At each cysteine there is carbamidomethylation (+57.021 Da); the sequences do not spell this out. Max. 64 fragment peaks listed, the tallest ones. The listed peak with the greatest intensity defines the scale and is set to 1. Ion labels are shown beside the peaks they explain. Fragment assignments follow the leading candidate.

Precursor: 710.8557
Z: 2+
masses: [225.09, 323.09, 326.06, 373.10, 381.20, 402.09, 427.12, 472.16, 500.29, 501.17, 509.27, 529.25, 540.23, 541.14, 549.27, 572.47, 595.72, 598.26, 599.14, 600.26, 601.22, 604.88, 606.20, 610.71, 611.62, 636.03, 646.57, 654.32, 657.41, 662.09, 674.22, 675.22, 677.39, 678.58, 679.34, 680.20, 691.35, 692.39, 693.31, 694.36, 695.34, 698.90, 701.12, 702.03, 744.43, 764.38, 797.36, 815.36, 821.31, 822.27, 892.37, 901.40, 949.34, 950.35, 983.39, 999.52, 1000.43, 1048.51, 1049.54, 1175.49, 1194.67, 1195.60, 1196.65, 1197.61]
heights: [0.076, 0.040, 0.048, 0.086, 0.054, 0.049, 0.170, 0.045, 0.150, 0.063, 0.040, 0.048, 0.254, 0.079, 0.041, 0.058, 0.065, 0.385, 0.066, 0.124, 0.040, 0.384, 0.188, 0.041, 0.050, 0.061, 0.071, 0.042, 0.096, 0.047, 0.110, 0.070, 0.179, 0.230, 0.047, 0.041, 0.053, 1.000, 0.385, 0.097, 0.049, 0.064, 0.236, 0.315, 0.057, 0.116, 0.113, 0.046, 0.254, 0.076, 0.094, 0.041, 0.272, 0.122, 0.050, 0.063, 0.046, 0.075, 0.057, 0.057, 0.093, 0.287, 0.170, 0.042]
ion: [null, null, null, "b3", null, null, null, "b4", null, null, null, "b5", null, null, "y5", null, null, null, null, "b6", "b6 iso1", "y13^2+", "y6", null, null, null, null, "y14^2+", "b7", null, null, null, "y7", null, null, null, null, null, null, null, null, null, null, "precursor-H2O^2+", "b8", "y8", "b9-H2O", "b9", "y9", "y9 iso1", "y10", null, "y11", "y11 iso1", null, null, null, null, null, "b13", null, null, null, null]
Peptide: IVCVGAGSAGM[+15.9949]GVAR
ID confidence: 99%
Other contenders: none found
PTMs: oxidation on M11
Formula: C57H101N19O19S2
Monoisotopic mass: 1419.6963 Da
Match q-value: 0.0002
Protein: Malic enzyme (CHLRE_06g268750v5, A0A2K3DN65)
Observed mass: 1419.697 Da
Order not shown by the fragments: M11-V13, A14-R15

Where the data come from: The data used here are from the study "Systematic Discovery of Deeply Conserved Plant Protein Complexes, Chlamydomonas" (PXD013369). organism=Chlamydomonas reinhardtii. Co-fractionation mass spectrometry (CF-MS) of Chlamydomonas reinhardtii native protein extracts, used to find conserved plant protein complexes. Whole-organism extract of strain UTEX 90 was separated by size exclusion and by ion exchange chromatography. An attempted nuclear extract of the cell-wall-less strain UTEX 2337 was separated by size exclusion. Each fraction was analysed by LC-MS/MS. Sample conditions: run type: fraction series; strain: UTEX 2337 (cell wall-less); material: whole cells; extract: nuclear extract (CelLytic PN kit); method: size exclusion fractionation (BioSep-SEC-s4000), Orbitrap Fusion; fraction: 14. The protease used was trypsin. Fragment masses are of low resolution, good to about 0.5 m/z.